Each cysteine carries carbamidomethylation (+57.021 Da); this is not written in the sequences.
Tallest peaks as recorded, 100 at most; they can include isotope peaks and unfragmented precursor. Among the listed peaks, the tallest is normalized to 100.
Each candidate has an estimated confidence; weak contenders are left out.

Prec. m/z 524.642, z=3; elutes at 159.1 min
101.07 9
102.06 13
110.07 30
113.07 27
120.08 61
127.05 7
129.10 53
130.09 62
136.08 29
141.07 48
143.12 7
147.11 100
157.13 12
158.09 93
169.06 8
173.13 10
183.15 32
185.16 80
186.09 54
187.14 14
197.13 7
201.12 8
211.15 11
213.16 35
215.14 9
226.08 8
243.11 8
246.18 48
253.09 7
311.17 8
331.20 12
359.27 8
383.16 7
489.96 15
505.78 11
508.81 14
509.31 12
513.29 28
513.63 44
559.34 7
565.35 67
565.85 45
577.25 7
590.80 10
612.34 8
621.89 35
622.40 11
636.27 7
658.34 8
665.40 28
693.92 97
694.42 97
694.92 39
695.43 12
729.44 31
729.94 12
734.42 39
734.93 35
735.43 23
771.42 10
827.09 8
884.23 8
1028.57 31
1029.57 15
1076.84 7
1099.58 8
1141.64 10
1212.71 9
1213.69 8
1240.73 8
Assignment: NAGSLLTRSLAEIVK (firm, 99%)
Modified residues: none; Molecular formula: C68H122N20O22; Theoretical neutral mass: 1570.9043 Da; Matched intensity: 62%; Precursor neutral mass: 1570.904 Da; Stretches of unproven order: T7-L10, A11-E12
Annotation: 147.11 [y1]; 246.18 [y2]; 359.27 [y3]; 559.34 [y5]; 508.81 [y9^2+]; 565.35 [y10^2+]; 621.89 [y11^2+]; 665.40 [y12^2+]; 693.92 [y13^2+]; 729.44 [y14^2+]; 186.09 [b2]; 243.11 [b3]; 129.10 [y1-H2O]; 130.09 [y1-NH3]; 169.06 [b2-NH3]; 226.08 [b3-NH3]; 158.09 [a2]; 173.13 [int(SL-CO)]; 185.16 [int(IV-CO)]; 187.14 [int(LT-CO)]; 197.13 [int(LT-H2O)]; 201.12 [int(SL)]; 213.16 [int(IV)]; 215.14 [int(LT)]; 102.06 [imm(E)]; 509.31 [y9^2+ isotope]; 565.85 [y10^2+ isotope]; 622.40 [y11^2+ isotope]; 694.42 [y13^2+ isotope]; 694.92 [y13^2+ 2nd isotope]; 729.94 [y14^2+ isotope]

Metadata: Sample source (organism): Homo sapiens. Recorded for this sample: method: Q Exactive, LC-MS/MS. The digest was prepared with trypsin. These are HCD spectra.